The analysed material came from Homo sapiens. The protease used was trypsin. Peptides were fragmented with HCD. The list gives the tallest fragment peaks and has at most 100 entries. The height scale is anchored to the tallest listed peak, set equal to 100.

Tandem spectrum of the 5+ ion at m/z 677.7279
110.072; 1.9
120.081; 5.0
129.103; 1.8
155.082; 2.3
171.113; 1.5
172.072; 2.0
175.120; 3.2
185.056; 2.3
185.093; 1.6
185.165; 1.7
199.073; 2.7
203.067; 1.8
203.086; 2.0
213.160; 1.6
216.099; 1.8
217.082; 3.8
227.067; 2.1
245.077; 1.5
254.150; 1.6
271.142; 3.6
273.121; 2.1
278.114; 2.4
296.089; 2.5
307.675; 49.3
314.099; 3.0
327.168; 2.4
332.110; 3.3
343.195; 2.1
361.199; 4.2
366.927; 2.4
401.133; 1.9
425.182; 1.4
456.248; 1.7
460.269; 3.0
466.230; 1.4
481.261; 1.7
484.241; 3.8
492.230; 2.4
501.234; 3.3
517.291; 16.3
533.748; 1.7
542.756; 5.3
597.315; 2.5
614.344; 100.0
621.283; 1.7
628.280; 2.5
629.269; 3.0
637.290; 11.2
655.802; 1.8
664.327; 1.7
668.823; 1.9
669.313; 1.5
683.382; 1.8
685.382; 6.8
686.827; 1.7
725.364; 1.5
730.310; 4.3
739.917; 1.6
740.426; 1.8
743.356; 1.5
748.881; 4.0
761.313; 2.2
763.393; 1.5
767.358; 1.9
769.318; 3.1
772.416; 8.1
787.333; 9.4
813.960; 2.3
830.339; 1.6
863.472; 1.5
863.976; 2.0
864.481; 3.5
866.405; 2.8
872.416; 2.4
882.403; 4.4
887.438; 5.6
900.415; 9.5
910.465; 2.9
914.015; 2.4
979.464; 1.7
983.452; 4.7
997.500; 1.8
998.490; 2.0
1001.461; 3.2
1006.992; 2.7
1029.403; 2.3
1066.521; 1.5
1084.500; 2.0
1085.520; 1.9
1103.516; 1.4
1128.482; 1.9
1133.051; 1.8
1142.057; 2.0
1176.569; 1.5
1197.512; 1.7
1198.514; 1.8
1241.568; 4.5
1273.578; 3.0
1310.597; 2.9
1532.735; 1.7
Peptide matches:
  TPDGLMDGLTTNGVLVMHPAGGFSEDSAPGVWR - 98%
Chemical formula: C147H226N40O48S2
Theoretical neutral mass: 3383.5915 Da
Mass error: +3.4 ppm
Explained intensity: 71%
Species: Homo sapiens
Observed mass: 3383.603 Da
Residues whose order the peaks leave open: T1-L5, M6-D7, N12-G13, L15-F23, S24-E25
Assignments:
  110.072 imm. H
  120.081 imm. F
  155.082 int(PG)
  171.113 a2
  172.072 int(NG)
  175.120 y1
  185.056 int(DS-H2O)
  185.165 int(VL-CO)
  199.073 int(SE-H2O)
  203.067 int(DS)
  213.160 int(VL)
  216.099 int(TN)
  217.082 int(SE)
  227.067 int(ED-H2O)
  245.077 int(ED)
  254.150 int(PGV)
  271.142 int(NGV)
  273.121 int(TNG)
  307.675 y5++
  314.099 int(SED-H2O)
  332.110 int(SED)
  343.195 y6++
  361.199 y2
  456.248 a5
  460.269 y3
  466.230 b5-H2O
  481.261 int(LVMH)
  484.241 b5
  517.291 y4
  597.315 y5-NH3
  614.344 y5
  685.382 y6
  730.310 b7
  769.318 b8-H2O
  772.416 y7
  787.333 b8
  882.403 b9-H2O
  887.438 y8
  900.415 b9
  983.452 b10-H2O
  1001.461 b10
  1006.992 y19++
  1084.500 b11-H2O
  1103.516 y10
  1133.051 b23-NH3++
  1142.057 y22++
  1176.569 b24-NH3++
  1273.578 b13